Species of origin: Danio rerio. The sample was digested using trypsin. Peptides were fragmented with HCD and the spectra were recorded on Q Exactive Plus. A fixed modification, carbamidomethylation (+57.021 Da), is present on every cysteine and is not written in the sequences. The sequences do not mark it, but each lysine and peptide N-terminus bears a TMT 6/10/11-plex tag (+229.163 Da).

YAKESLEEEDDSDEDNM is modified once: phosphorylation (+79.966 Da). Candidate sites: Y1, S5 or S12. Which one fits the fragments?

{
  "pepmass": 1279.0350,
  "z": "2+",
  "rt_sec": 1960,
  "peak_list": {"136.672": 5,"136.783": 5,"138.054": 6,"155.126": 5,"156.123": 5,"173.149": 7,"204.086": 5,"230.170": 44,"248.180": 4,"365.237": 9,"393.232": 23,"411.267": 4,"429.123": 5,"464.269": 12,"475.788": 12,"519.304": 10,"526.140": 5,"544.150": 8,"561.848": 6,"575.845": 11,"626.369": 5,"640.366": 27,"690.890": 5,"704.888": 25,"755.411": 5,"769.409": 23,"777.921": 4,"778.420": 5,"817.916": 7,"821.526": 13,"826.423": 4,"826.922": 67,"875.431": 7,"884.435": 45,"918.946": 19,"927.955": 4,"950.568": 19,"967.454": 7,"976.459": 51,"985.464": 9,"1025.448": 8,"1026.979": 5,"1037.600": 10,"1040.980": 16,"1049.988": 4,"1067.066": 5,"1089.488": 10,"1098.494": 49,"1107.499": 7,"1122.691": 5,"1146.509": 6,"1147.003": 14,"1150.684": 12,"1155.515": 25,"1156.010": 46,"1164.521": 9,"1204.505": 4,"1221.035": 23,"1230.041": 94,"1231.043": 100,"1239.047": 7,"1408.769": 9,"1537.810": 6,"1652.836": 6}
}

Localization to S12 is in line with b8++ at 704.888, b10++ at 826.922 and b11++ at 884.435; localization to S5 is not. Localization to S12 is in line with b8++ at 704.888, b10++ at 826.922 and b11++ at 884.435; localization to Y1 is not. S12 carries the modification: YAKESLEEEDDS(ph)DEDNM.

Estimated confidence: 0.99
Annotated peaks: 230.17 intact tag, 365.24 a1, 393.23 b1, 464.27 b2, 704.89 b8++, 769.41 b9++, 817.92 b10-H2O++, 821.53 b3, 826.92 b10++, 875.43 b11-H2O++, 884.44 b11++, 918.95 b12-H3PO4++, 950.57 b4, 976.46 b13-H3PO4++, 1025.45 b13++, 1037.60 b5, 1040.98 b14-H3PO4++, 1098.49 b15-H3PO4++, 1122.69 a6, 1150.68 b6, 1155.52 b16-H3PO4++, 1156.01 b16-H3PO4++ 13C, 1204.51 b16++, 1230.04 prec-H3PO4++, 1408.77 b8, 1537.81 b9, 1652.84 b10